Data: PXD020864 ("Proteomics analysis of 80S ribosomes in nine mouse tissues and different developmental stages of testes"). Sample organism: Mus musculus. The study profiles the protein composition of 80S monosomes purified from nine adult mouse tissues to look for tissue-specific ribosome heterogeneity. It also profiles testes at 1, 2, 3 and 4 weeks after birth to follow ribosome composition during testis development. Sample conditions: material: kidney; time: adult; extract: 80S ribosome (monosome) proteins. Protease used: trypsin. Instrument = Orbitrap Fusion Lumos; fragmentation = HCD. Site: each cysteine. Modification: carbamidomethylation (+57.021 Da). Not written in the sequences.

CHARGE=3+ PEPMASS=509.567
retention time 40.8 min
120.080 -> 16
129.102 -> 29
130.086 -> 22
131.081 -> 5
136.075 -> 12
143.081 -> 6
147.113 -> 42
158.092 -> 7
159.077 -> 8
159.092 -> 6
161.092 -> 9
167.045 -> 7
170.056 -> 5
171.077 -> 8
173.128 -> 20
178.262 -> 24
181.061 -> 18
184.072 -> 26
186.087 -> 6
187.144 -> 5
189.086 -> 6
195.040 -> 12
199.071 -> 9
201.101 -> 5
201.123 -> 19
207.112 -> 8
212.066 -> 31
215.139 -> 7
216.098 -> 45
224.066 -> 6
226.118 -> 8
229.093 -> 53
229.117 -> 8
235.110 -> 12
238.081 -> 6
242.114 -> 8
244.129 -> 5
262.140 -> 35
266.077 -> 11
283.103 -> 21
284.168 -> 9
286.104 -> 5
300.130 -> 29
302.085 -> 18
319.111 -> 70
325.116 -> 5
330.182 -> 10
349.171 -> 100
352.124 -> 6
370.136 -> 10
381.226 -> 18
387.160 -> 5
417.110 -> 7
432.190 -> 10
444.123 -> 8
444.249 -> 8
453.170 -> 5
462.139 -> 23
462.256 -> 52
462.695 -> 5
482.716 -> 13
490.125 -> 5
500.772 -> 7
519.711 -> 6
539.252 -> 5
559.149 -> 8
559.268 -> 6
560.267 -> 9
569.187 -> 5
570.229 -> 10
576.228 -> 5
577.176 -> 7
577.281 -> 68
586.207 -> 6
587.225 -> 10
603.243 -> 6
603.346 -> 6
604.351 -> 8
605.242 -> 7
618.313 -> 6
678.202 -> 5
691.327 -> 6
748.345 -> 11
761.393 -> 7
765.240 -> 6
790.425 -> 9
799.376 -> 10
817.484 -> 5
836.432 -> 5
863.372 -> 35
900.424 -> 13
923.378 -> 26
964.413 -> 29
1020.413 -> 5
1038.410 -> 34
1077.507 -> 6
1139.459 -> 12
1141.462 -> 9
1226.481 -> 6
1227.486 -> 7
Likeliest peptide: SQFSLTN(+0.98)GM(+15.99)YPHK, probability 0.99
Elemental formula: C67H99N17O22S; Bond coverage: 9 of 12; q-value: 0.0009; Protein: Large ribosomal subunit protein eL6 (Rpl6, P47911); Location: 281-293; Species: Mus musculus
Explained peaks:
- y1+, 147.11
- y2+, 284.17
- y3+, 381.23
- y5+, 691.33
- y6+, 748.35
- y7+, 863.37
- y7++, 432.19
- y8+, 964.41
- y8++, 482.72
- y9+, 1077.51
- y9++, 539.25
- b2+, 216.10
- y1-H2O+, 129.10
- y1-NH3+, 130.09
- y7-CH4SO+, 799.38
- y8-CH4SO+, 900.42
- b2-NH3+, 199.07
- b11-NH3+, 1226.48
- imm(F), 120.08
- imm(Y), 136.08
- b11-NH3+ isotope, 1227.49